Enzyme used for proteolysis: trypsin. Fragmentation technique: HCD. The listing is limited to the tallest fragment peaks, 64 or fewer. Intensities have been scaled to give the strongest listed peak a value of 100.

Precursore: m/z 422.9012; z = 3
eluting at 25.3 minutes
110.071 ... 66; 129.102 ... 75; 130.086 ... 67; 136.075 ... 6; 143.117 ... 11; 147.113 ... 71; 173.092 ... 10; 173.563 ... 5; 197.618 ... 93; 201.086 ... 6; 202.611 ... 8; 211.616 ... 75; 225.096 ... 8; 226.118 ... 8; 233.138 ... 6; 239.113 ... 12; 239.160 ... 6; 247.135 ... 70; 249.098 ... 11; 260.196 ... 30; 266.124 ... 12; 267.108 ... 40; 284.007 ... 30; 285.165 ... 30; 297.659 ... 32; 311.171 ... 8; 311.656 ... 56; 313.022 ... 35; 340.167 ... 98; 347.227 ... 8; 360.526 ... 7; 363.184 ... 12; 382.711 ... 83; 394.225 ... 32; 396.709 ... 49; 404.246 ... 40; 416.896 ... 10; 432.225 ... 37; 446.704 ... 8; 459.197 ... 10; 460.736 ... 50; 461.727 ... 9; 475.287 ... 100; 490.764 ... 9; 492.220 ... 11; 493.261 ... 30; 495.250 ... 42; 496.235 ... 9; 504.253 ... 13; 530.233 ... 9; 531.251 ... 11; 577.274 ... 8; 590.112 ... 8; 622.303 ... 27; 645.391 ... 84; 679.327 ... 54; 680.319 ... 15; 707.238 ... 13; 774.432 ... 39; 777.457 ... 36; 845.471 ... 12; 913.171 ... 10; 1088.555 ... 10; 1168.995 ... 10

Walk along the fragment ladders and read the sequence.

Since the precursor at m/z 422.9012 has charge 3+, its neutral mass is 1265.682 Da.

From a start of water plus a proton (19.018), the y ions read from the C-terminal end:
y1 147.113: +128.095 = K
y2 260.196: +113.083 = L/I
y3 347.227: +87.031 = S
y4 404.246: +57.019 = G
y5 475.287: +71.041 = A
y7 645.391: +170.104 = a gap (could be A + V, or G + L/I, in either order)
y8 774.432: +129.041 = E
y9 845.471: +71.039 = A
MH+ exceeds the last y ion by 421.22, corresponding to residues left unassigned

Here is the b series, read from the N-terminus and starting from a proton (1.007):
b2 285.165: +284.158 = a gap (could be Q + R, in either order)
b4 493.261: +208.096 = a gap (could be A + H, in either order)
b5 622.303: +129.042 = E
b6 679.327: +57.024 = G

Joining the ladders at b 285.165 and y 845.471: 137.06 = H
Joining the ladders at b 679.327 and y 475.287: 113.08 = L/I

Sequence with mass gaps: <gap 284.158>HAEGLAGSLK. L is written for L/I.

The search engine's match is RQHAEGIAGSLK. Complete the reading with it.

Gap 284.158 -> RQ (284.160)
Calculated mass 1265.684 Da; observed 1265.682 Da.

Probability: 99%
Annotated peaks: 147.113 y1 | 260.196 y2 | 347.227 y3 | 404.246 y4 | 475.287 y5 | 645.391 y7 | 774.432 y8 | 845.471 y9 | 285.165 b2 | 211.616 b3^2 | 493.261 b4 | 247.135 b4^2 | 622.303 b5 | 311.656 b5^2 | 679.327 b6 | 340.167 b6^2 | 396.709 b7^2 | 432.225 b8^2 | 460.736 b9^2 | 504.253 b10^2 | 129.102 y1-18 | 130.086 y1-17 | 202.611 b3-18^2 | 495.250 b10-18^2 | 394.225 a3 | 416.896 precursor-18^3 | 173.092 int(AE-28) | 201.086 int(AE) | 266.124 int(QH) | 110.071 imm H